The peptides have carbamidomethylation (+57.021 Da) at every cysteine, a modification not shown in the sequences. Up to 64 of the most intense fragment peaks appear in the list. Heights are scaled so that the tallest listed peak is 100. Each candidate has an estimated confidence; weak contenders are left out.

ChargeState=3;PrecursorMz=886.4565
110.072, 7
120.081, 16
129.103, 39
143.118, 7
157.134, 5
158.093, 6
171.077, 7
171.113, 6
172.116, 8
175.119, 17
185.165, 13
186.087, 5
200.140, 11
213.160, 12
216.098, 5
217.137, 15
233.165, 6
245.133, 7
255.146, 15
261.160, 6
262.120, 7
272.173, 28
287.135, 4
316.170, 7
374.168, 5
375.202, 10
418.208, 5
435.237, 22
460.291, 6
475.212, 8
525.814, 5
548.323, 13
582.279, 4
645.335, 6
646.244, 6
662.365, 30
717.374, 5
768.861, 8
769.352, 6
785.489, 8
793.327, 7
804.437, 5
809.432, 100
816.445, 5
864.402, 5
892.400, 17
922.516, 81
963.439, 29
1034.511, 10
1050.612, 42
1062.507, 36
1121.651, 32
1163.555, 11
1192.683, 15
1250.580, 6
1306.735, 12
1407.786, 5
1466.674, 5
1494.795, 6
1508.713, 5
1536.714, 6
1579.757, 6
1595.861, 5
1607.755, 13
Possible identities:
1) MDENRFVAVTSTNAAKIFNLYPR (confidence 0.99)
Modified residues: none
Precursor mass error: +1.7 ppm
Protein: Dihydropyrimidinase (DPYS, Q14117)
Residues: 369-391
Observed mass: 2656.348 Da
Order not fixed by the main ion series: M1-D2, E3-F6
Annotated peaks: 175.119 y1, 272.173 y2, 435.237 y3, 548.323 y4, 662.365 y5, 809.432 y6, 922.516 y7, 1050.612 y8, 525.814 y8^2+, 1121.651 y9, 1192.683 y10, 1306.735 y11, 1407.786 y12, 1595.861 y14, 804.437 y21^3+, 793.327 b6, 892.400 b7, 963.439 b8, 1062.507 b9, 1163.555 b10, 582.279 b10^2+, 1250.580 b11, 1536.714 b14, 768.861 b14^2+, 1607.755 b15, 158.093 y1-NH3, 255.146 y2-NH3, 418.208 y3-NH3, 645.335 y5-NH3, 864.402 a7, 1034.511 a9, 1508.713 a14, 1579.757 a15, 143.118 VA-CO internal, 171.113 VA internal, 186.087 NA internal, 200.140 AK internal, 216.098 TN internal, 233.165 IF-CO internal, 261.160 IF internal, 262.120 FN internal, 287.135 TNA internal, 374.168 STNA internal, 375.202 IFN internal, 460.291 AKIF internal, 120.081 immonium F

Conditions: The biological material was derived from Homo sapiens. Proteins were digested with trypsin. Spectra were acquired by HCD fragmentation.